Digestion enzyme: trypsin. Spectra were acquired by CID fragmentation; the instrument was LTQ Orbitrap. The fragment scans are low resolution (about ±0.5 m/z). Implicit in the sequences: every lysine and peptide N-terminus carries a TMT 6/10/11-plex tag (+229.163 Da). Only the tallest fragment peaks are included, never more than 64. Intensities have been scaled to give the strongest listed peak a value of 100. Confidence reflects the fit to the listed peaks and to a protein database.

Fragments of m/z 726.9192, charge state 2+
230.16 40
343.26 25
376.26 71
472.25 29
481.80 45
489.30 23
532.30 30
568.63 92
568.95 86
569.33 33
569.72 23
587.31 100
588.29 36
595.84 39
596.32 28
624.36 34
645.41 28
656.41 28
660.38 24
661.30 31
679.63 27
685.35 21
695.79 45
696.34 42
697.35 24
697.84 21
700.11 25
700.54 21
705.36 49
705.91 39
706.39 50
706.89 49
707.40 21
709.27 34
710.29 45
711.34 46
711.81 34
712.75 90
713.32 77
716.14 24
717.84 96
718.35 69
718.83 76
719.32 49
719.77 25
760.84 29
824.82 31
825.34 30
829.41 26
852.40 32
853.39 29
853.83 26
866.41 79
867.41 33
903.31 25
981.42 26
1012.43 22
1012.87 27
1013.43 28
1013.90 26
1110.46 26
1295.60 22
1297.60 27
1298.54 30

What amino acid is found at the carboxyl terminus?
The residue is lysine (K).

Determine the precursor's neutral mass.
1451.824 Da, the result of (m/z minus 1.00728) times 2.

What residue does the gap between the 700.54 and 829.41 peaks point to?
The match is glutamate (E): gap 128.87, residue mass 129.04.

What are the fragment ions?
y1+ +K = 376.26; y3+ +TF = 624.36; y5+ +IE = 866.41; y6+ +D = 981.42; y7+ +E = 1110.46; b1+ +I = 343.26; b2+ +E = 472.25; b3+ +D = 587.31; b4+ +I = 700.54; b5+ +E = 829.41; b3-H2O+ = 569.33; p-H2O++ = 717.84; b3+ iso1 = 588.29; y5+ iso1 = 867.41

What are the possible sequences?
{"IEDIETFK": "99%"}

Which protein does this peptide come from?
Glutamine and serine-rich protein 1 (QSER1, Q2KHR3), residues 1364 to 1371.

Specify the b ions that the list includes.
b1, b2, b3, b4 and b5.

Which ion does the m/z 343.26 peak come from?
That peak, m/z 343.26, is b1+: the first residue (I), charge 1+.